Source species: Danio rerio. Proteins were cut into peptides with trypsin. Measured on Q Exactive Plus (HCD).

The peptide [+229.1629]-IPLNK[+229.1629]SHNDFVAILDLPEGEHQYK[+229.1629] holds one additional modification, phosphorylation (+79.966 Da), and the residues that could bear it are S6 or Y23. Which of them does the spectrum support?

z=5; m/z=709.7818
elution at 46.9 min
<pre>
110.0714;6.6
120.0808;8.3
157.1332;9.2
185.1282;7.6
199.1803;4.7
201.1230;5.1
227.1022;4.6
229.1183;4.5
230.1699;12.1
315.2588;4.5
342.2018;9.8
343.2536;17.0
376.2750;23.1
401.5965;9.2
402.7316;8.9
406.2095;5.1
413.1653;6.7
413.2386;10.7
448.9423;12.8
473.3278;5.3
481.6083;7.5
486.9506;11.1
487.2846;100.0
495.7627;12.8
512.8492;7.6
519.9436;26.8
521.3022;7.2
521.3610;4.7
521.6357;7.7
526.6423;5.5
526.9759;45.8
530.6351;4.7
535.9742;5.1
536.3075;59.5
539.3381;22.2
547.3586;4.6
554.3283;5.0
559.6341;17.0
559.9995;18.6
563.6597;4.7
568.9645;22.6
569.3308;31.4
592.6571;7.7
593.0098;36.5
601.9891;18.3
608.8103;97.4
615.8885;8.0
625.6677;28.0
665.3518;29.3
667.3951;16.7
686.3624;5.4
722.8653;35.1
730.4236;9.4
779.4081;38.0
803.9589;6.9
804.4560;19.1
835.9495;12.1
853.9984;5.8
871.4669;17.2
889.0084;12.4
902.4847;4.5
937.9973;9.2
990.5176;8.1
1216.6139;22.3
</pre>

ion(s): y8(2+) at 608.8103, y10(2+) at 722.8653 and b9(2+) at 779.4081 | fits: S6 | does not fit: Y23. Modified at S6: [+229.1629]-IPLNK[+229.1629]S[+79.9663]HNDFVAILDLPEGEHQYK[+229.1629].

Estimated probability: 0.99
Annotation:
y8(2+) 608.8103
b9(2+) 779.4081
y10(2+) 722.8653
y9(2+) 665.3518
b12(3+) 625.6677
b9(3+) 519.9436
y1 376.2750
b10(3+) 568.9645
y8 1216.6139
y2 539.3381
y4 804.4560
b11(3+) 601.9891
y13(2+) 871.4669
b1 343.2536
y3 667.3951
y6(2+) 495.7627
b12-98(2+) 889.0084
y12(2+) 835.9495
cleaved tag 230.1699
int. AILD 413.2386
int. ILD 342.2018
b9-98(2+) 730.4236
b12(2+) 937.9973
int. AI-28 157.1332
y4(2+) 402.7316
immonium F 120.0808
y6 990.5176
b7-98(2+) 615.8885
int. AI 185.1282
b5(2+) 512.8492
b10-98(2+) 803.9589
int. PEGE 413.1653
immonium H 110.0714
y8(3+) 406.2095
int. LD-28 201.1230
int. PE 227.1022
b6-98(2+) 547.3586
int. LD 229.1183
a1 315.2588
b11(2+) 902.4847